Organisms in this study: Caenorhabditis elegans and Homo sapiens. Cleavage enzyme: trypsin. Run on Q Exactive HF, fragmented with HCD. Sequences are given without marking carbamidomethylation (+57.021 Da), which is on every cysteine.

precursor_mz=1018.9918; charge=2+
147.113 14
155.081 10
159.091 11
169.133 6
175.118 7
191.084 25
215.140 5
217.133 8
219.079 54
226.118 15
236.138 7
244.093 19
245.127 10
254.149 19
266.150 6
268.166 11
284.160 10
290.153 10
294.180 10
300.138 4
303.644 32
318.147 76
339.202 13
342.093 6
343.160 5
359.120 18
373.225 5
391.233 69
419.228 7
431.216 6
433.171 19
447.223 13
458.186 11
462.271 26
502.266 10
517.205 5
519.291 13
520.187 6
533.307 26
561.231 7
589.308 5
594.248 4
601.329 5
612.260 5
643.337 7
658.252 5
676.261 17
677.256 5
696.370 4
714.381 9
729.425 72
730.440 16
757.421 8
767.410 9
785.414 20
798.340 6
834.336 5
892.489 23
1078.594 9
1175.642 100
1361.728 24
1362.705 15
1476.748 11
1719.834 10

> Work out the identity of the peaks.
m/z 147.113: y1
m/z 155.081: b2-CH4SO
m/z 159.091: imm(W)
m/z 191.084: a2
m/z 217.133: PF-CO internal
m/z 219.079: b2
m/z 244.093: DQ internal
m/z 245.127: PF internal
m/z 254.149: b3-CH4SO
m/z 266.150: PSV-H2O internal
m/z 268.166: PVA internal
m/z 284.160: PSV internal
m/z 290.153: a3
m/z 294.180: y2
m/z 300.138: b3-H2O
m/z 318.147: b3
m/z 339.202: PVAA internal
m/z 343.160: VDQ internal
m/z 359.120: DQD internal
m/z 373.225: y3-H2O
m/z 391.233: y3
m/z 433.171: b4
m/z 447.223: PSVY internal
m/z 458.186: VDQD internal
m/z 462.271: y4
m/z 533.307: y5
m/z 561.231: b5
m/z 612.260: b6-CH4SO
m/z 658.252: b6-H2O
m/z 676.261: b6
m/z 729.425: y7
m/z 798.340: b7-CH4SO
m/z 892.489: y8
m/z 1078.594: y10
m/z 1175.642: y11
m/z 1361.728: y12
m/z 1476.748: y13
m/z 1719.834: y15

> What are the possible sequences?
1. M[Oxidation]AVDQDWPSVYPVAAPFK (0.99)

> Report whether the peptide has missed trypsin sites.
None present.

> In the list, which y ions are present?
y1, y2, y3, y4, y5, y7, y8, y10, y11, y12, y13 and y15.

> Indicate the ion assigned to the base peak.
Ion: y11. m/z: 1175.642. Corresponds to the last 11 residues (PSVYPVAAPFK), charge 1+.